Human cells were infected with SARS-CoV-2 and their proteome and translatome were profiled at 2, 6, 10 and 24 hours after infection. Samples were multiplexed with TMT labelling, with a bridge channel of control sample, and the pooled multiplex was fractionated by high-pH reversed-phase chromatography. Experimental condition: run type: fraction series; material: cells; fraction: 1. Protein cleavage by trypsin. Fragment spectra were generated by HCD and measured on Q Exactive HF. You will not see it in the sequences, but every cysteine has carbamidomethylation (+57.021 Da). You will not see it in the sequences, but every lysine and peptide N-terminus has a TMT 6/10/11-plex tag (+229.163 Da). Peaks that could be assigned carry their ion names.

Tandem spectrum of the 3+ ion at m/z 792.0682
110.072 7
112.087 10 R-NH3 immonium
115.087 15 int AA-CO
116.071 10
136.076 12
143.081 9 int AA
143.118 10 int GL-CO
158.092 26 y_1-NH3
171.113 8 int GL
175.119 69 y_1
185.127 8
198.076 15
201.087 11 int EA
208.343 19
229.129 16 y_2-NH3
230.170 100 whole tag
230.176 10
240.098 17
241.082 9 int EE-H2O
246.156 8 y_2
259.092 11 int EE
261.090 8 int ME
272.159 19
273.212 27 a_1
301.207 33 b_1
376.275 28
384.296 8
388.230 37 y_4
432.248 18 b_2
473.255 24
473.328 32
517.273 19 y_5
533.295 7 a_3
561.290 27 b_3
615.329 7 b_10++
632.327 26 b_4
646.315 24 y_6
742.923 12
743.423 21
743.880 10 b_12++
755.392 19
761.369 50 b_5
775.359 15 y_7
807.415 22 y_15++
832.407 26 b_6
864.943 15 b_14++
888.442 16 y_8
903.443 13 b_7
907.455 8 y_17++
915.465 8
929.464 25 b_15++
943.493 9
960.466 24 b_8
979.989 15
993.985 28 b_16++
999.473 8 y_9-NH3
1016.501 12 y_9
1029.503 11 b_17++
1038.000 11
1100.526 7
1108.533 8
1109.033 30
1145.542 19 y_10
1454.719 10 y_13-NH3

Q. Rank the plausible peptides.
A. AMEAEAAGLREQLEEEAAAR
Reliability: 99%

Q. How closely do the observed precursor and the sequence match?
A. The calculated m/z equals 792.0672; accordingly, the error equals +1.3 ppm.

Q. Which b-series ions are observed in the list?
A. b1, b2, b3, b4, b5, b6, b7, b8, b10, b12, b14, b15, b16 and b17.

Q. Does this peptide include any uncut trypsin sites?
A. Yes; the enzyme missed 1, after R10.

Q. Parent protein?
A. Myosin-14 (MYH14, Q7Z406), residues 1357 to 1376.